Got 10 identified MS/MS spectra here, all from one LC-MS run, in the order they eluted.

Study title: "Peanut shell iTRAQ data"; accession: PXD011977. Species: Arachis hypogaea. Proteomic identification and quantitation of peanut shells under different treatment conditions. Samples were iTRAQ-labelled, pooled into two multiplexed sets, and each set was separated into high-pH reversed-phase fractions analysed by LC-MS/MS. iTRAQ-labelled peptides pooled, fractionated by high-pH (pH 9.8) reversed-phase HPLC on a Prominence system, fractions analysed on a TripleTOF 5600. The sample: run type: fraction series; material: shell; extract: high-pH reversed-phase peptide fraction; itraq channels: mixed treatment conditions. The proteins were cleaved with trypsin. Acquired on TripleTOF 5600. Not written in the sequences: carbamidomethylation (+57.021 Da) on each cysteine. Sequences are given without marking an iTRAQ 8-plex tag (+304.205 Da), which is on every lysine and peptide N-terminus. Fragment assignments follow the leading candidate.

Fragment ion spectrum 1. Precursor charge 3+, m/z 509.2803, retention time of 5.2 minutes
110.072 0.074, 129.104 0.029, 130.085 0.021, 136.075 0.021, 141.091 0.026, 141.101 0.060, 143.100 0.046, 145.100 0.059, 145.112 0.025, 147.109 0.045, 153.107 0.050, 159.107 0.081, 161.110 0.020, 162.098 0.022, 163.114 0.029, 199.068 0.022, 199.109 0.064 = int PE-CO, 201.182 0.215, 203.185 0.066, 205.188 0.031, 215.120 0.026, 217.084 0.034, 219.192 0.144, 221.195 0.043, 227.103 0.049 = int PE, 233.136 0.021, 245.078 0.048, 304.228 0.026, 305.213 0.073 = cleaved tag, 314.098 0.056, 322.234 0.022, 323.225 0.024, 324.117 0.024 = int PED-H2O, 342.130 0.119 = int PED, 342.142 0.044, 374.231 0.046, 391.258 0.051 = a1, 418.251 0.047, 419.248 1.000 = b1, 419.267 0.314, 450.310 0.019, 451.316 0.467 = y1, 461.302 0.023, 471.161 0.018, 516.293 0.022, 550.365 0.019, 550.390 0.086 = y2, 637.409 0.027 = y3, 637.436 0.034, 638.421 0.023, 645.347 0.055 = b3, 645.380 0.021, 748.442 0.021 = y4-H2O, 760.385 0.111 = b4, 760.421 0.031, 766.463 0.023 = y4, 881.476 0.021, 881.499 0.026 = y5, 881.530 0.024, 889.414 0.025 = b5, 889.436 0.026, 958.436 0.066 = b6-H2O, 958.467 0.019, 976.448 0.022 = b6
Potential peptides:
  NPEDESVK (confidence 0.99)
Elemental formula: C51[13C]14H108N16[15N]2O23 | Bonds covered: 6 of 7 | Measured neutral mass: 1524.819 Da

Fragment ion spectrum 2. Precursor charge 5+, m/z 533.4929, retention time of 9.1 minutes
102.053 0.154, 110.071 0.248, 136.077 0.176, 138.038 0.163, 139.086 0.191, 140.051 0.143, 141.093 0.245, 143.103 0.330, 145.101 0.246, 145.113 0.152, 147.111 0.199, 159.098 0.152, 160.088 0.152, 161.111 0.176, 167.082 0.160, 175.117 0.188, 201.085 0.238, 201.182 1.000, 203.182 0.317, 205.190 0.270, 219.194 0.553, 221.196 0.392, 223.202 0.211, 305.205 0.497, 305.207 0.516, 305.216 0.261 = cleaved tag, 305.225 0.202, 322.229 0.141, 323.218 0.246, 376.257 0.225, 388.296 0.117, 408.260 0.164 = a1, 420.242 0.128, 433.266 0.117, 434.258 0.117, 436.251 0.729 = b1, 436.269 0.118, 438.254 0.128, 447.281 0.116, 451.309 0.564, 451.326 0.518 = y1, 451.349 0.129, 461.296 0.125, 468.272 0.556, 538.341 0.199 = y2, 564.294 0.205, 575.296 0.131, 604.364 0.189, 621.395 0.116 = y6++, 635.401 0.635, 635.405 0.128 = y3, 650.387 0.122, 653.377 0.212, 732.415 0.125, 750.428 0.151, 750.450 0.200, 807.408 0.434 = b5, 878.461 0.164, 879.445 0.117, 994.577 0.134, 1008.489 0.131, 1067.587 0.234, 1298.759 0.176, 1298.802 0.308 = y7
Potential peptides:
  MQGGEAEASTVGSSKPSK (confidence 0.90)
Elemental formula: C91[13C]21H191N30[15N]3O38S | Bonds covered: 7 of 17 | Measured neutral mass: 2662.428 Da

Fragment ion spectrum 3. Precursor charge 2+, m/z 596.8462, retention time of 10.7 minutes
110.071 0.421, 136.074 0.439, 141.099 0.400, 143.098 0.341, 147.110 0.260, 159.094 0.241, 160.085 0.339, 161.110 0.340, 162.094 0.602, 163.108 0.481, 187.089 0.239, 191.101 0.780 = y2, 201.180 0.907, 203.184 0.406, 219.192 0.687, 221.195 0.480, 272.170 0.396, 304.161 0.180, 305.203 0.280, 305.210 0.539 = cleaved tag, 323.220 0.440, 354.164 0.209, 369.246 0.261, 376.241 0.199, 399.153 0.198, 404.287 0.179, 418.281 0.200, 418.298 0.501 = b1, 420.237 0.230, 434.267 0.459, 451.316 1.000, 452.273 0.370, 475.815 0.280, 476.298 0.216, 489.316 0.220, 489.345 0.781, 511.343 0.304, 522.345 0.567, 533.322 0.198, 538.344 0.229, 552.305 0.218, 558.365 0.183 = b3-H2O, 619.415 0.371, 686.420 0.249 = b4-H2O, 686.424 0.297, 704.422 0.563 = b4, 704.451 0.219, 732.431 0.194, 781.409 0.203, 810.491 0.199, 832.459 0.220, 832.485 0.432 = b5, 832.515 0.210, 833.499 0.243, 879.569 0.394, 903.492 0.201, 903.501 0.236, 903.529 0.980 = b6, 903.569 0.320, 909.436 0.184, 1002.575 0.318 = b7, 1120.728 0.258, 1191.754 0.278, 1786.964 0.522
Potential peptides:
  IASQQAVTA (confidence 0.99)
Elemental formula: C44[13C]7H89N14[15N]O17 | Bonds covered: 5 of 8 | Measured neutral mass: 1191.678 Da

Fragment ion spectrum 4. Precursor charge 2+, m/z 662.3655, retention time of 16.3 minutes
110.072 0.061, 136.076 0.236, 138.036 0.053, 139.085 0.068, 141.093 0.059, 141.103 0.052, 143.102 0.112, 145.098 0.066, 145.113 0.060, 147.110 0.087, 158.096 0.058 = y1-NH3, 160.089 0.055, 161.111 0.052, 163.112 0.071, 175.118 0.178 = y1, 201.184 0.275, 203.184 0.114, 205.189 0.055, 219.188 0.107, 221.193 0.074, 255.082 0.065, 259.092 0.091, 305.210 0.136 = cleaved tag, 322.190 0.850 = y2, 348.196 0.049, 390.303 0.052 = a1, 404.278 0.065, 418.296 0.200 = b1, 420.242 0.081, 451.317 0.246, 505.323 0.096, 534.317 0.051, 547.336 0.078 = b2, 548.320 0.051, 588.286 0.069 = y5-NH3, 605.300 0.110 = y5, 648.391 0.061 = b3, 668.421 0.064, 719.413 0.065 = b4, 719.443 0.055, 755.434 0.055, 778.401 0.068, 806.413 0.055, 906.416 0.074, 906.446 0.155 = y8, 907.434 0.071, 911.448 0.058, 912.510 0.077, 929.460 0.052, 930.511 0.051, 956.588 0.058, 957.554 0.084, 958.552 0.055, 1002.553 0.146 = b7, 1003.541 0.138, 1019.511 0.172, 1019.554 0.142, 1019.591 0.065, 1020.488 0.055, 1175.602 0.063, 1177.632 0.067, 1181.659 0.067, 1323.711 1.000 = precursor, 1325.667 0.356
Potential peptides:
  LETAPADFR (confidence 0.99)
Elemental formula: C52[13C]7H94N15[15N]O18 | Bonds covered: 6 of 8 | Measured neutral mass: 1322.716 Da

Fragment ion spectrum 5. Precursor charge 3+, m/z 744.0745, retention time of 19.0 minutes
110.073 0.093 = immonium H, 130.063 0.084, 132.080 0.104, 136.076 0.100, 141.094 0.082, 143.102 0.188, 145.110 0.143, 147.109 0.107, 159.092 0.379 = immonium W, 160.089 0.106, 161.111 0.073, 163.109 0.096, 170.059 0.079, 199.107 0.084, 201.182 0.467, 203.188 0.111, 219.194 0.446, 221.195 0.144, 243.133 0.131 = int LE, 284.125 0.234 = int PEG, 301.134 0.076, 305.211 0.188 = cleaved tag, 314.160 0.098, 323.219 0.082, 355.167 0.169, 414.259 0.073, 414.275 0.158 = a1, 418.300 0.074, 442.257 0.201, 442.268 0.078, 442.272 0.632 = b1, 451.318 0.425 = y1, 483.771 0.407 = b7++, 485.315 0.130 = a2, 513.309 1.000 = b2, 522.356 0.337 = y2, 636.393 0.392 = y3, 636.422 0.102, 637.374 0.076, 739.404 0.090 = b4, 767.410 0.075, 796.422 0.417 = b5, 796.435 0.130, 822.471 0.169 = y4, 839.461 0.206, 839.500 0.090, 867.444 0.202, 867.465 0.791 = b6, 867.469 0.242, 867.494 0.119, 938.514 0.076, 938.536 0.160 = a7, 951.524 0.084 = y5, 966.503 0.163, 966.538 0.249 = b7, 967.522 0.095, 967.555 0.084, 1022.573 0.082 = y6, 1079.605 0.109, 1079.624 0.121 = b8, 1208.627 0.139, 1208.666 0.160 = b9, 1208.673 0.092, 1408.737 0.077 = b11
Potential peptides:
  HAPEGAVLEAEWNAK (confidence 0.99)
Elemental formula: C86[13C]14H156N26[15N]2O29 | Bonds covered: 13 of 14 | Measured neutral mass: 2229.202 Da

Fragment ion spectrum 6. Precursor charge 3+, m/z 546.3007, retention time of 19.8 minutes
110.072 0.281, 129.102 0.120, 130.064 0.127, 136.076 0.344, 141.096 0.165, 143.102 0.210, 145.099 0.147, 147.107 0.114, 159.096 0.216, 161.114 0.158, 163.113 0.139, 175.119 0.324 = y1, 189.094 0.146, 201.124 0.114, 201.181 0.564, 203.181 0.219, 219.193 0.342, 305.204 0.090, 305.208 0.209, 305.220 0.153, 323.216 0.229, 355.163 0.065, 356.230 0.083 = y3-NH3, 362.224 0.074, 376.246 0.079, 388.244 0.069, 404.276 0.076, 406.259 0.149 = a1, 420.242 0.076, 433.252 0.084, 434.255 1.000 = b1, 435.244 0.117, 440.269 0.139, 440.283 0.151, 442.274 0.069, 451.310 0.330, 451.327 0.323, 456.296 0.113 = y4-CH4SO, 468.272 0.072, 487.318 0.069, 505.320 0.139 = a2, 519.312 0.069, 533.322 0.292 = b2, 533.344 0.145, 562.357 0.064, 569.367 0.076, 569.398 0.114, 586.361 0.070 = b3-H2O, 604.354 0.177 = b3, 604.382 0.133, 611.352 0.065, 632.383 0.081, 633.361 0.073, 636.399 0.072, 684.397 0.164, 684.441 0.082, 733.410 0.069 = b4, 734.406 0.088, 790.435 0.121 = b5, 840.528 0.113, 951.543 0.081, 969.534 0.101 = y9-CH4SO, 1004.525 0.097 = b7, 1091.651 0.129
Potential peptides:
  EVAEGVDLM(ox)VVR (confidence 0.99)
Elemental formula: C63[13C]7H121N18[15N]O23S | Bonds covered: 7 of 11 | Measured neutral mass: 1635.880 Da

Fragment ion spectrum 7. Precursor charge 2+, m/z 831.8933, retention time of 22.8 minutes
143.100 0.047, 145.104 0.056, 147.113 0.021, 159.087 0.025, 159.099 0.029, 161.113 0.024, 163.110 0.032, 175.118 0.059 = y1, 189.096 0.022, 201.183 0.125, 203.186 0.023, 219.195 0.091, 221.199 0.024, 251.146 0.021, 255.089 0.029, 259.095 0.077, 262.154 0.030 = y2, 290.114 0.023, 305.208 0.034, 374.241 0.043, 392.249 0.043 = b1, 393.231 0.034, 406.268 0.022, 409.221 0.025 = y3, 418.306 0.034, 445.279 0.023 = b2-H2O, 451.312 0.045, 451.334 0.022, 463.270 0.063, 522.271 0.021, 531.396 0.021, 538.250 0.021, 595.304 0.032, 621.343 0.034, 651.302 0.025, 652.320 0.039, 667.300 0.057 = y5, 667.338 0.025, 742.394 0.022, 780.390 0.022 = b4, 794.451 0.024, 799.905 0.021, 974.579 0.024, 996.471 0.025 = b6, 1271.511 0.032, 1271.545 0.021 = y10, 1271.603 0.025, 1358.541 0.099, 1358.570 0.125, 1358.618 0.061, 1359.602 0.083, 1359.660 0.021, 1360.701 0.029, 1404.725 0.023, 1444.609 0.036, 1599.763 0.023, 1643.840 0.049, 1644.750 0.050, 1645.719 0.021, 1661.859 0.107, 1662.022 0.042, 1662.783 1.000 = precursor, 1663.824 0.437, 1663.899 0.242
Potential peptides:
  SAWMTDEEFSR (confidence 0.90)
Elemental formula: C65[13C]7H107N18[15N]O24S | Bonds covered: 6 of 10 | Measured neutral mass: 1661.772 Da

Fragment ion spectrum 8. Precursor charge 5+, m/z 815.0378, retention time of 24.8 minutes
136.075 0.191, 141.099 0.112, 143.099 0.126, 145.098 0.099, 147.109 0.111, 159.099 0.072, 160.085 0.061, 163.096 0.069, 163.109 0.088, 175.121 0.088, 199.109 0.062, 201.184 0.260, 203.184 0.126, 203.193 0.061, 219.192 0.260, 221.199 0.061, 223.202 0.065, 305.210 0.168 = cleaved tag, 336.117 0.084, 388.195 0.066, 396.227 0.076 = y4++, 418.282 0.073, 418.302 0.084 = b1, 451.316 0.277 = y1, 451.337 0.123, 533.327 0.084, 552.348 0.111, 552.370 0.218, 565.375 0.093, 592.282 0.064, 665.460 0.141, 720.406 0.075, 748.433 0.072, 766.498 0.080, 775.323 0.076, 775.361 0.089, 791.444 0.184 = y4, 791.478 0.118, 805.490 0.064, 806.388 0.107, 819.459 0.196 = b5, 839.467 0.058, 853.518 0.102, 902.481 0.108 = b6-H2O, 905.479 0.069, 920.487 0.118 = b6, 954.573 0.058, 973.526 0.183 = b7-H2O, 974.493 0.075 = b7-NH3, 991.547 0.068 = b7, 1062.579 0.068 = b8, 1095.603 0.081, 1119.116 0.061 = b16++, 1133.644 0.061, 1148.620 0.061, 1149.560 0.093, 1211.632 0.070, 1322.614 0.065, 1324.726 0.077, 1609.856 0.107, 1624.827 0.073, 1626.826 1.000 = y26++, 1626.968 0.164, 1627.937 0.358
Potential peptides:
  LSENATAAASIEVENKPSETSAIASAEPENK (confidence 0.90)
Elemental formula: C152[13C]21H288N45[15N]3O63 | Bonds covered: 8 of 30 | Measured neutral mass: 4070.153 Da

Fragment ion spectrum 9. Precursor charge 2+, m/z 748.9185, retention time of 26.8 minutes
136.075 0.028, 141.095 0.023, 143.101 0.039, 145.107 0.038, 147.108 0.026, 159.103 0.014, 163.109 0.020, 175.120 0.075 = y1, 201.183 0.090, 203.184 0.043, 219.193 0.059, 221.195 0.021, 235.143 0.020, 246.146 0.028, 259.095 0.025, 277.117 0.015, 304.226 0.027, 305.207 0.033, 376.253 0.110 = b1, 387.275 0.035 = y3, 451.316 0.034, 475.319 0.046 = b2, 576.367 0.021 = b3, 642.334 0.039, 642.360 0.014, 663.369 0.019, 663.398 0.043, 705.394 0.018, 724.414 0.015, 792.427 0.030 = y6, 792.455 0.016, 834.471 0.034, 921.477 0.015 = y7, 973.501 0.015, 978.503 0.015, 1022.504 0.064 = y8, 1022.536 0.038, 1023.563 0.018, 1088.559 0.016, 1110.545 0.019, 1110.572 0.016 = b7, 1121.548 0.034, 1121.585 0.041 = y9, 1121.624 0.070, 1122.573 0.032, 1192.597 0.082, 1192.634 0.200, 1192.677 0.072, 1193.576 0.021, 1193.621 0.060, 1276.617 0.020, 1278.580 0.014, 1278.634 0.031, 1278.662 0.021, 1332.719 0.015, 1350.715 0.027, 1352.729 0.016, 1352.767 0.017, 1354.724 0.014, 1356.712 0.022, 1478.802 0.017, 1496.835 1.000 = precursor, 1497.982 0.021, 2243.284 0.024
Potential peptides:
  AVTEEFELVR (confidence 0.90)
Elemental formula: C60[13C]7H109N16[15N]O21 | Bonds covered: 6 of 9 | Measured neutral mass: 1495.822 Da

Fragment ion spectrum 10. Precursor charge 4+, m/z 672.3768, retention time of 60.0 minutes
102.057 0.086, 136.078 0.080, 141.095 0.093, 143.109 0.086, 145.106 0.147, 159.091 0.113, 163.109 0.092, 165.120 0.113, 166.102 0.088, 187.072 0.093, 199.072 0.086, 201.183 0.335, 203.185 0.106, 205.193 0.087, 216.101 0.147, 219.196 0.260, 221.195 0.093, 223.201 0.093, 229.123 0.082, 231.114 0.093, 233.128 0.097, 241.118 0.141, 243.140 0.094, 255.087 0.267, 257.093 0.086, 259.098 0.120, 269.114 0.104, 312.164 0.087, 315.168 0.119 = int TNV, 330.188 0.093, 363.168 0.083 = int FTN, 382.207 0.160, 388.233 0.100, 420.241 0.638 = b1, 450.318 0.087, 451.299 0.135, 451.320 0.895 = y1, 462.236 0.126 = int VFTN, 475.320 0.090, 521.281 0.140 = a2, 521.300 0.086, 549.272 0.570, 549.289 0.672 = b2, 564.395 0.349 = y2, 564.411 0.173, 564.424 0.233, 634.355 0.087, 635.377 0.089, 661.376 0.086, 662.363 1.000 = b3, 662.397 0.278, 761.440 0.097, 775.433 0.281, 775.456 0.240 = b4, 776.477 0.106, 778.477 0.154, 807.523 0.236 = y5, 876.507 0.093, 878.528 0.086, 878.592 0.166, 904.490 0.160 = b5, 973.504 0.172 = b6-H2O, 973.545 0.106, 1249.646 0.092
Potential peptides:
  DELLESAGEVFTNVASGVLK (confidence 0.90)
Elemental formula: C105[13C]14H196N28[15N]2O39 | Bonds covered: 8 of 19 | Measured neutral mass: 2685.478 Da